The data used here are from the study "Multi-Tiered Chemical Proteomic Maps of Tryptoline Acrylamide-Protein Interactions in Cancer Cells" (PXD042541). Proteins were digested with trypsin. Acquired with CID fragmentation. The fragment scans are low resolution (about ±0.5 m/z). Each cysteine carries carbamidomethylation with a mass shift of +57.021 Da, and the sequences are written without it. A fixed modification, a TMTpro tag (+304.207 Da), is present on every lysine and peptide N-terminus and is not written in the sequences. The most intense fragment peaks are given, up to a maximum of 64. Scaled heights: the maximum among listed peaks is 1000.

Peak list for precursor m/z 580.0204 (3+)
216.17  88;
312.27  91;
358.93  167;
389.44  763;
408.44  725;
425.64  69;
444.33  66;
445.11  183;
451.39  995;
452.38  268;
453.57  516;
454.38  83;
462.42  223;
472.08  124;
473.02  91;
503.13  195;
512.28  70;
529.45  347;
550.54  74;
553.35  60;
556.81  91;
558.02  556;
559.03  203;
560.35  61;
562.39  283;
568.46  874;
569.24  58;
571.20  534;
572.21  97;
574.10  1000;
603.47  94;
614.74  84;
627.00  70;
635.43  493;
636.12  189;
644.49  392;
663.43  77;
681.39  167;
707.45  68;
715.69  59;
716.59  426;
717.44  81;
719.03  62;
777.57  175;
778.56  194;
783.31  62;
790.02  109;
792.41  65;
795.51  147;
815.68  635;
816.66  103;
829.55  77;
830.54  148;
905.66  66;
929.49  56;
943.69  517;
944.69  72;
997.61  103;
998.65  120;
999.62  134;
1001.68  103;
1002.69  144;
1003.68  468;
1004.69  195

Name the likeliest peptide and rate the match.
VAGALVQNTEK
Probability: 99%

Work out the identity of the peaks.
p-H2O^3+ 574.10 | y1 451.39 | y7^2+ 568.46 | b6^2+ 408.44 | b6 815.68 | b9-H2O^2+ 571.20 | b7 943.69 | b10-H2O^2+ 635.43 | b5 716.59 | b10^2+ 644.49 | b8^2+ 529.45 | y2-H2O 562.39 | y1 13C 452.38 | y5^2+ 462.42 | y4-NH3 778.56 | y4-H2O 777.57 | y3 681.39 | b5^2+ 358.93 | y4 795.51 | b6 13C 816.66 | b4 603.47 | b5 13C 717.44 | y3-H2O 663.43 | b7 13C 944.69 | y6^2+ 512.28 | y5-H2O 905.66